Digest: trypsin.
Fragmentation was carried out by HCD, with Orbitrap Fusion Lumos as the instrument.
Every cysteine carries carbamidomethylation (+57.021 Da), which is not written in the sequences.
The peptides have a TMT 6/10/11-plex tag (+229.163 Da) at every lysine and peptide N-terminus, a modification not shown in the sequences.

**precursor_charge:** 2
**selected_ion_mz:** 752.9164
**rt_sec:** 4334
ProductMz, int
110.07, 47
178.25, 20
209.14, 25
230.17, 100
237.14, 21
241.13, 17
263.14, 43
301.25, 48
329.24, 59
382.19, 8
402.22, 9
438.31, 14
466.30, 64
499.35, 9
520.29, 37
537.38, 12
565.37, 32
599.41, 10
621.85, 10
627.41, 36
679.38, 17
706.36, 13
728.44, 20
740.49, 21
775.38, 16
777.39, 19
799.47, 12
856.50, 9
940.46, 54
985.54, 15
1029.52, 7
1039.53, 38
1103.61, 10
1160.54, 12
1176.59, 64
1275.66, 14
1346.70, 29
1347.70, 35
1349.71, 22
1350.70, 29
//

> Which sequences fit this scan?
#1 VHVYAGETRPF (0.99)

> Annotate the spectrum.
ion	m/z
whole tag	230.17
b2	466.30
y10	1176.59
b1	329.24
y8	940.46
a1	301.25
immonium H	110.07
y2	263.14
y9	1039.53
y4	520.29
b3	565.37
internal HV-CO	209.14
internal HV	237.14
b4	728.44
y7	777.39
b7	985.54
a2	438.31
y6	706.36
b5	799.47
a3	537.38
b9(2+)	621.85
b6	856.50
y3-NH3	402.22